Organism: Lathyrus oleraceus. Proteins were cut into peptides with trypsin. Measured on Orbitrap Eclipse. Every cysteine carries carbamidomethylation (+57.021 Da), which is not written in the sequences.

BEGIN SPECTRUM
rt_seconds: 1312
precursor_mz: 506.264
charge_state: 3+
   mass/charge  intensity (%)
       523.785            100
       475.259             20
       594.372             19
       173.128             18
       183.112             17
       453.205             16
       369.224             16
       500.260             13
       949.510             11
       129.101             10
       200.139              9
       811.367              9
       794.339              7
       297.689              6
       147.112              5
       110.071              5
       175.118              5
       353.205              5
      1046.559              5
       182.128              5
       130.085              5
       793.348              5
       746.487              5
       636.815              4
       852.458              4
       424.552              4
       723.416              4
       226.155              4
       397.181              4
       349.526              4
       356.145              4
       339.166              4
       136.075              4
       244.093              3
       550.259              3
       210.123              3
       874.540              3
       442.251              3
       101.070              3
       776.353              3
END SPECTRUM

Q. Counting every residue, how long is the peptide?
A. It has 13 residues.

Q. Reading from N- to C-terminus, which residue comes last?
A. Arginine (R)

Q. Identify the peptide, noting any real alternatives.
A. QVQDPPEEPKPPR
Probability: 99%
Other contenders: none found

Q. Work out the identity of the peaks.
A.
y9++ 523.785
y8++ 475.259
y5+ 594.372
b4-H2O+ 453.205
y3+ 369.224
precursor-H2O+++ 500.260
y8+ 949.510
a2+ 200.139
y5++ 297.689
y1+ 175.118
y6-H2O++ 353.205
y9+ 1046.559
y11-NH3++ 636.815
y7+ 852.458
y6+ 723.416
internal PK 226.155
internal PEE 356.145
b3-NH3+ 339.166
internal QD 244.093
b5-H2O+ 550.259
b2-H2O+ 210.123
a1+ 101.070
b7-H2O+ 776.353